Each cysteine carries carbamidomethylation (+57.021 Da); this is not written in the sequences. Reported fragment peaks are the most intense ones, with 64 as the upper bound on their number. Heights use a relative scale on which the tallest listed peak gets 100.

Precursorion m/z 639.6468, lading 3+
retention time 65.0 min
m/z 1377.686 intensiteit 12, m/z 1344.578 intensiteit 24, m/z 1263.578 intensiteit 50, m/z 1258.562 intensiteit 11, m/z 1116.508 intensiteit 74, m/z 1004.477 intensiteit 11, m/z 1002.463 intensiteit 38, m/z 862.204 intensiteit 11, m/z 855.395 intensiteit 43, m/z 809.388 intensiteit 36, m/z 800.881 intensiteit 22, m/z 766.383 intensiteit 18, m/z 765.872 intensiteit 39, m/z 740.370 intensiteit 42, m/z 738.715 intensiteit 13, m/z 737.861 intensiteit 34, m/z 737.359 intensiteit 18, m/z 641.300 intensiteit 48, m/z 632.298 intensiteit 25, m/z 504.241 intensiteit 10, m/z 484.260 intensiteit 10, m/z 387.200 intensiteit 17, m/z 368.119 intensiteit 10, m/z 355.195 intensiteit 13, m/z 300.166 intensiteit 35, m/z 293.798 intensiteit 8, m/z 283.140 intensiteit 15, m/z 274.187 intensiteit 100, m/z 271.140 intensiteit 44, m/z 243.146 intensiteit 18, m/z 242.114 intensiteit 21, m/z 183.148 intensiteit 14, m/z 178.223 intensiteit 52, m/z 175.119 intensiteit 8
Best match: GK(gg)SGPLFNFDVHDDVR
Chance of being right: 0.99
Modifications: a diglycine remnant of ubiquitin on K2 | Theoretical neutral mass: 1915.9177 Da | Backbone bonds with an ion: 13 of 15 | Protein match: Protein FAM50A (FAM50A, Q14320) | Position in protein: 274-289 | Protein's organism: Homo sapiens | Precursor neutral mass: 1915.919 Da | Order not shown by the fragments: G1-K2
Peak annotations: y2 at 274.187, y9 at 1116.508, y10 at 1263.578, y5 at 641.300, b5^2+ at 271.140, y7 at 855.395, y6 at 740.370, y13^2+ at 765.872, y8 at 1002.463, y14^2+ at 809.388, b2 at 300.166, y14-NH3^2+ at 800.881, internal SGP at 242.114, y12^2+ at 737.359, b3 at 387.200, b2-NH3 at 283.140, internal SGPL at 355.195, internal HDD at 368.119, y4 at 504.241, y1 at 175.119

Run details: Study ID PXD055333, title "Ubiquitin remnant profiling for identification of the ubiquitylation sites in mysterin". The specimen is from Homo sapiens. Experimental condition: strain: HEK293T; material: cells; genotype: mysterin RING finger and ATPase mutant (H4014N/K2426A/K2775A) overexpression; extract: K-ε-GG ubiquitin remnant peptide enrichment. Cleavage enzyme: trypsin. Instrument: Orbitrap Fusion Lumos; fragmentation: HCD.